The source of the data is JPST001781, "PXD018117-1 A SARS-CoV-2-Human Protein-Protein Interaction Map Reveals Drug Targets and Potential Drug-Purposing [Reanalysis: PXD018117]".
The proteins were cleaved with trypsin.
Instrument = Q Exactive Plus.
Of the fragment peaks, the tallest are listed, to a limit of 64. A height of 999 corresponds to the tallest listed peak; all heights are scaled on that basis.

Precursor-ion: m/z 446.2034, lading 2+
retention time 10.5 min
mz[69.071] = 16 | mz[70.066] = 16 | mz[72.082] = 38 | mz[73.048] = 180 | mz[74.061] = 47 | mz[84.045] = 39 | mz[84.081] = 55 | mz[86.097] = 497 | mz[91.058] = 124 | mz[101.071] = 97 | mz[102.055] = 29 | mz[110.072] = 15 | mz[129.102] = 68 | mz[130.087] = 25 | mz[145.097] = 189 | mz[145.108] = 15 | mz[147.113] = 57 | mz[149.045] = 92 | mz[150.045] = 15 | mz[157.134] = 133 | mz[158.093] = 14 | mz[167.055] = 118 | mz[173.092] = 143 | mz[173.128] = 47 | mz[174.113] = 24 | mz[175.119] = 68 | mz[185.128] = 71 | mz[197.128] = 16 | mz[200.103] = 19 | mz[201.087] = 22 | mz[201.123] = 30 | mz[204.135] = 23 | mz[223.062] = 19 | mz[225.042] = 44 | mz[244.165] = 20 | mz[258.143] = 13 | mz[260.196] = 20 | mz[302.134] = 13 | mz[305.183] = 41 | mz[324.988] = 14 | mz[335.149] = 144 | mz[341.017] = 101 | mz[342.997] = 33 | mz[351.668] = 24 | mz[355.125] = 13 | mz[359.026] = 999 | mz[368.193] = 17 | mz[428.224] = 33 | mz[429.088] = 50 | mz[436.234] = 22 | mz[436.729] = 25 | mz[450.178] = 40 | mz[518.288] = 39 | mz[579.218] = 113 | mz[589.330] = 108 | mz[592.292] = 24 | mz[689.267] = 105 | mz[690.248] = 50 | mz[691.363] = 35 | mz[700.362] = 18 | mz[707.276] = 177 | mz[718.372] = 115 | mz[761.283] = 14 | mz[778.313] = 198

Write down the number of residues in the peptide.
Length: 7 residues.

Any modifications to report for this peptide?
Modified: yes (carbamidomethylation on C6).

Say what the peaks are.
86.097 imm L/I
778.313 y6
707.276 y5
335.149 y2
157.134 a2
579.218 y4
689.267 y5-18
101.071 imm Q
185.128 b2
175.119 y1
690.248 y5-17
450.178 y3
84.045 imm E-18
102.055 imm E
761.283 y6-17
158.093 y1-17

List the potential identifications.
1. IAQEDC[Carbamidomethyl]R - 99%

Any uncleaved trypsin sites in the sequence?
No.

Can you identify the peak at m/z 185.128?
For m/z 185.128, the assignment is b2: the first 2 residues (IA), charge 1+.

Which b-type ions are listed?
b2.